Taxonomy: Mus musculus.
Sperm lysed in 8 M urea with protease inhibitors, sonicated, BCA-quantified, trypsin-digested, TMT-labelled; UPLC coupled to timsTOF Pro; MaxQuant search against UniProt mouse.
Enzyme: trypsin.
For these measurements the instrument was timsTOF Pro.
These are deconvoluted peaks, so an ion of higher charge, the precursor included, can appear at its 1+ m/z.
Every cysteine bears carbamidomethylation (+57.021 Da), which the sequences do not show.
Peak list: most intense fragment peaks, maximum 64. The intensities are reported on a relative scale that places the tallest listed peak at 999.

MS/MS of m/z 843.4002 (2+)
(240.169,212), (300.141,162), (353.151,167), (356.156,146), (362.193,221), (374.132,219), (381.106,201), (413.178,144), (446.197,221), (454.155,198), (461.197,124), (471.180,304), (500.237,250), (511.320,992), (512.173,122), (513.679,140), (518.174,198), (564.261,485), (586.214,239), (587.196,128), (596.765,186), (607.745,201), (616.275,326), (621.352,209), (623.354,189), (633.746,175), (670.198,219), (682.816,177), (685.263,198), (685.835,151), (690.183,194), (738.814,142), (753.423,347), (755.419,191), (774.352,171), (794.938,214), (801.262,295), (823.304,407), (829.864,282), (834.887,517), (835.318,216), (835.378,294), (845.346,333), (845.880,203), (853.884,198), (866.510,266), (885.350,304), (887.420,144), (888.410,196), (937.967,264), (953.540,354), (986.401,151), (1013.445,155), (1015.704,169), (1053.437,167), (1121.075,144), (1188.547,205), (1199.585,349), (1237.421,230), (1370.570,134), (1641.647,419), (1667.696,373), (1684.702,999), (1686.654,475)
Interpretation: SQSGEDESLNQPGPIK [fairly high, 90%]
Modifications: none
Intensity explained: 19%
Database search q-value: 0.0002
Source protein: Peroxisomal ATPase PEX1 (Pex1, Q5BL07)
Residues: 1210-1225
Organism: Mus musculus
Precursor neutral mass: 1684.786 Da
Order not shown by the fragments: S1-E7, N10-Q11, P12-K16
Peak labels: 471.18 (b5-H2O), 511.32 (y5), 586.21 (b6-H2O), 587.20 (b6-NH3), 753.42 (y7), 834.89 (p-NH3^2+), 866.51 (y8), 953.54 (y9)